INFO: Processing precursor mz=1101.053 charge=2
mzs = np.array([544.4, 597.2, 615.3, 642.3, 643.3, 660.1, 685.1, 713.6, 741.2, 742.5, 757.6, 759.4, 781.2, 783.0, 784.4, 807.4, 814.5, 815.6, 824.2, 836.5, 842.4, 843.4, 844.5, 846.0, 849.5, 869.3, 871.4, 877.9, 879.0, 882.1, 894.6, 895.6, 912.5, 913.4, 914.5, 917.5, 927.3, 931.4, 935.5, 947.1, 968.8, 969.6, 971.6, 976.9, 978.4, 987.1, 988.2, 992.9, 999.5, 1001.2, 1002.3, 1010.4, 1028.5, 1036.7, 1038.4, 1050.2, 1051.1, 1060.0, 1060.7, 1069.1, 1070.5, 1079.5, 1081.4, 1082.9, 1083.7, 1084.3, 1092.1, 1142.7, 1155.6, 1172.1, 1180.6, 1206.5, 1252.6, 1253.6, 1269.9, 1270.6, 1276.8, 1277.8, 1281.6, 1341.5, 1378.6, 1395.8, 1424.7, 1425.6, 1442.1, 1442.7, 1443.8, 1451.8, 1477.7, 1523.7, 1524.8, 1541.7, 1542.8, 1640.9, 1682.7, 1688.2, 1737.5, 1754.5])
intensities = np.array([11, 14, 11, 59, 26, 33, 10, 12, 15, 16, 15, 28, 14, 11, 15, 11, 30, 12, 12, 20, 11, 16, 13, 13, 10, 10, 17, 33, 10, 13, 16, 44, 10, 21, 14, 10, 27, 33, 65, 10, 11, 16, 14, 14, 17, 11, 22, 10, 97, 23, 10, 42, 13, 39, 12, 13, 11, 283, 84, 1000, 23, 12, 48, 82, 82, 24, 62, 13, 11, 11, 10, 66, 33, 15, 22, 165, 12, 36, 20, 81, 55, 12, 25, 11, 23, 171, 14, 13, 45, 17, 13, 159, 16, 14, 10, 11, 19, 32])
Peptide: EAFVNVVTAGVDKNNM[Oxidation]FTTK (prob. 99%)
Formula: C96H153N25O32S | Matched intensity: 27% | Bond coverage: 8 of 19 | Source protein: Copper amine oxidase-like N-terminal domain-containing protein (CLNEO_01590, A0A136WHZ4) | Protein positions: 659-678 | Organism: Anaerotignum neopropionicum | Precursor neutral mass: 2200.091 Da | Residues the ladder does not order: F3-V4, N5-V6, G10-D12, K13-K20
Peak assignments: b6-H2O = 642.3, b7 = 759.4, y16²⁺ = 877.9, b9-H2O = 913.4, b9 = 931.4, y8 = 999.5, y18²⁺ = 1001.2, y19²⁺ = 1036.7, b11-NH3 = 1070.5, prec-H2O²⁺ = 1092.1, y11-H2O = 1252.6, y11 = 1270.6, y12 = 1341.5, y13-H2O = 1424.7, y13-H2O+i = 1425.6, y13 = 1442.7, y13+i = 1443.8, y14 = 1541.7, y14+i = 1542.8

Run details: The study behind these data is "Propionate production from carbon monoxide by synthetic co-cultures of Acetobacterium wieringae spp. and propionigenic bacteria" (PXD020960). Organisms in this study: Acetobacterium wieringae and Anaerotignum neopropionicum DSM 3847. Digest: trypsin. Which instrument and fragmentation? LTQ Orbitrap and CID. Fragment tolerance: 0.5 m/z.